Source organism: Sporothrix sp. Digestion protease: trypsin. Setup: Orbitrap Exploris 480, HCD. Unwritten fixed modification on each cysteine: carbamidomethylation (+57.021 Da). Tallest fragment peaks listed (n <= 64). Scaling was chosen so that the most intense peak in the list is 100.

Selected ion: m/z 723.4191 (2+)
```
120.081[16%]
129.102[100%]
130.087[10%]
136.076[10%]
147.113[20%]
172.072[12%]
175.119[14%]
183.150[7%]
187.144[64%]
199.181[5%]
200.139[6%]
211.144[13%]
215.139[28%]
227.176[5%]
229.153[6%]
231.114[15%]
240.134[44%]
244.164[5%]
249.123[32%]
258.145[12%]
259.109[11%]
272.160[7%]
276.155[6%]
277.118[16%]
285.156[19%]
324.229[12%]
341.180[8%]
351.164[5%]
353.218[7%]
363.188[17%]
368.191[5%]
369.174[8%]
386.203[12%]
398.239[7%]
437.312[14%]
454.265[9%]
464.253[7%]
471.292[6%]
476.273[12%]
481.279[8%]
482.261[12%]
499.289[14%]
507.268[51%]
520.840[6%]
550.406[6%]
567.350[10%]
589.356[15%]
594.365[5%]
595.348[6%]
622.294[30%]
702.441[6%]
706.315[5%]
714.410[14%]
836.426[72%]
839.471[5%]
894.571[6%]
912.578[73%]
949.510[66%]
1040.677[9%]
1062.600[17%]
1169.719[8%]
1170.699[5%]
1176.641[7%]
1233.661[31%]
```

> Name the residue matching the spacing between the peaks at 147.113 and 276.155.
Peak-to-peak difference 129.042; matches glutamate (E), residue mass 129.043.

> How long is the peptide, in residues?
12 amino acid residues.

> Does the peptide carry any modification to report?
The answer is no.

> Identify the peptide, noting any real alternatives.
EFEKPLILLSEK - 0.99

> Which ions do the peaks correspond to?
120.08 Imm-F; 129.10 y1-H2O; 130.09 y1-NH3; 147.11 y1; 249.12 a2; 258.15 y2-H2O; 259.11 b2-H2O; 276.16 y2; 277.12 b2; 324.23 PLI internal; 363.19 y3; 437.31 PLIL internal; 476.27 y4; 520.84 y9(2+); 589.36 y5; 702.44 y6; 714.41 parent-H2O(2+); 839.47 b7-H2O; 894.57 y8-H2O; 912.58 y8; 1040.68 y9; 1169.72 y10

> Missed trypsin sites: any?
Count: 0.